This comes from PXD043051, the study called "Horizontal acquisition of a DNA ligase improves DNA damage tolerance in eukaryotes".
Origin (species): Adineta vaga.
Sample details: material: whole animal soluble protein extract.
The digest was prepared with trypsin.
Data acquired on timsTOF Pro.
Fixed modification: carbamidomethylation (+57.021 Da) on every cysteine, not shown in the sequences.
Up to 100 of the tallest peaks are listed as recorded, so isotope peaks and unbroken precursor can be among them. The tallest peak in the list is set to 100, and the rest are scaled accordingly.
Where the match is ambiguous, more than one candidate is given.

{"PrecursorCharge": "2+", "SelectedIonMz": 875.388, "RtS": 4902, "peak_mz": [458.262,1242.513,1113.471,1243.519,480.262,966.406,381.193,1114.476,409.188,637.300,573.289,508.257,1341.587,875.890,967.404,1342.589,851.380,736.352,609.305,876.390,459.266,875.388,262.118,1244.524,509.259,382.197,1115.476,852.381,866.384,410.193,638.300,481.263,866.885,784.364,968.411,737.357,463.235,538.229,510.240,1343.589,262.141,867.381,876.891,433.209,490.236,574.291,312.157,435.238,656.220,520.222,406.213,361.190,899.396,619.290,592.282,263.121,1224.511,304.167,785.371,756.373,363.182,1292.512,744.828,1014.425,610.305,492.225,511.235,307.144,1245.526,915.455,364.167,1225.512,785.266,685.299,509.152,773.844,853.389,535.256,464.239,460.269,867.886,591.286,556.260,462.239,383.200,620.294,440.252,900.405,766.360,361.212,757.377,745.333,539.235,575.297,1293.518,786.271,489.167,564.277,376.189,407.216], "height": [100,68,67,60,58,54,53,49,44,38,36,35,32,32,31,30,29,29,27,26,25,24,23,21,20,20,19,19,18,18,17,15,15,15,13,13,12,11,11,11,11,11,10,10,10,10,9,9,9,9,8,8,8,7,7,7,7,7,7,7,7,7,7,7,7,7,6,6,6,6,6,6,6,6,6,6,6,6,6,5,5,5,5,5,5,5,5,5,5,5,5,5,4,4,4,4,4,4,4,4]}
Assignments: 262.141 [y2 +DK], 361.212 [y3 +V], 458.262 [y4 +P], 573.289 [y5 +D], 736.352 [y6 +Y], 851.380 [y7 +D], 966.406 [y8 +D], 1113.471 [y9 +F], 1242.513 [y10 +E], 1341.587 [y11 +V], 744.828 [y12++ +F], 262.118 [b3 +GFG], 409.188 [b4 +F], 508.257 [b5 +V], 637.300 [b6 +E], 784.364 [b7 +F], 899.396 [b8 +D], 1014.425 [b9 +D], 1292.512 [b11 +YD], 440.252 [y4-H2O], 556.260 [y5-NH3], 1224.511 [y10-H2O], 619.290 [b6-H2O], 766.360 [b7-H2O], 381.193 [a4], 480.262 [a5], 609.305 [a6], 756.373 [a7], 866.384 [precursor-H2O++], 875.388 [precursor++], 304.167 [int GFV], 312.157 [int DPV], 376.189 [int FVE], 433.209 [int GFVE], 509.152 [int DDYD], 263.121 [b3 iso1], 382.197 [a4 iso1], 383.200 [a4 iso2], 410.193 [b4 iso1], 459.266 [y4 iso1], 460.269 [y4 iso2], 481.263 [a5 iso1], 509.259 [b5 iso1], 574.291 [y5 iso1], 575.297 [y5 iso2], 610.305 [a6 iso1], 620.294 [b6-H2O iso1], 638.300 [b6 iso1], 737.357 [y6 iso1], 745.333 [y12++ iso1], 757.377 [a7 iso1], 785.371 [b7 iso1], 852.381 [y7 iso1], 853.389 [y7 iso2], 866.885 [precursor-H2O++ iso1], 867.381 [precursor-H2O++ iso2], 867.886 [precursor-H2O++ iso3], 875.890 [precursor++ iso1], 876.390 [precursor++ iso2], 876.891 [precursor++ iso3], 900.405 [b8 iso1], 967.404 [y8 iso1], 968.411 [y8 iso2], 1114.476 [y9 iso1], 1115.476 [y9 iso2], 1225.512 [y10-H2O iso1], 1243.519 [y10 iso1], 1244.524 [y10 iso2], 1245.526 [y10 iso3], 1293.518 [b11 iso1], 1342.589 [y11 iso1], 1343.589 [y11 iso2]
Peptide call: GFGFVEFDDYDPVDK, probability 99%
Modified residues: none
Molecular formula: C82H108N16O27
Share of listed intensity explained: 88%
Stretches of unproven order: G1-G3, D14-K15